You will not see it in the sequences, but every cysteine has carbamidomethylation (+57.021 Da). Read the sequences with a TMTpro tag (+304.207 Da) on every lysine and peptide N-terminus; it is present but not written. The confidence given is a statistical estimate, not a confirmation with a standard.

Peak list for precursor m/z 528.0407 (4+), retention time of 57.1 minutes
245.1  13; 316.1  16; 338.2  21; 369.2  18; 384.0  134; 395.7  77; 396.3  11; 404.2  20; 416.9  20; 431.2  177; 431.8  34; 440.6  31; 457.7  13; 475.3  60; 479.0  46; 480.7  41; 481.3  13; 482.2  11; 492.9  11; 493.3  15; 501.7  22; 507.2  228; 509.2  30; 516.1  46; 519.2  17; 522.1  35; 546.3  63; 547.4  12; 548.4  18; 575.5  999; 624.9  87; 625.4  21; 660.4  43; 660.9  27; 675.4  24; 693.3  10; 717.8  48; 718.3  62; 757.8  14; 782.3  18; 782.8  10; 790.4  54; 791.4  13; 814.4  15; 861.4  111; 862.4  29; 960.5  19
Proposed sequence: VAAEDAVPGRDELLHGR
Conf.: confident
Chemical formula: C84[13C]7H150N26[15N]2O29
Mass error: +1.8 ppm
Explained intensity: 65%
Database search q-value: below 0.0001
Protein match: Tyrosine--tRNA ligase (tyrS, A0A291Q4S8)
Measured neutral mass: 2108.134 Da
Stretches of unproven order: V1-A2, P8-R17
Explained peaks: 575.5: y10 2+, 431.2: b6 2+, 384.0: y10 3+, 861.4: b6, 624.9: y11 2+, 546.3: b3, 718.3: y13 2+, 475.3: b2, 790.4: b5, 660.4: y12 2+, 862.4: b6 isotope, 675.4: b4, 791.4: b5 isotope, 547.4: b3 isotope

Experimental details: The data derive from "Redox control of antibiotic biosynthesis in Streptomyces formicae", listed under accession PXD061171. The sample was sourced from Streptomyces formicae. Sample conditions: material: whole-cell biomass; medium: SFM agar; time: 5 days growth. enzyme=trypsin. Setup: Orbitrap Eclipse, CID. The fragment scans are low resolution (about ±0.5 m/z).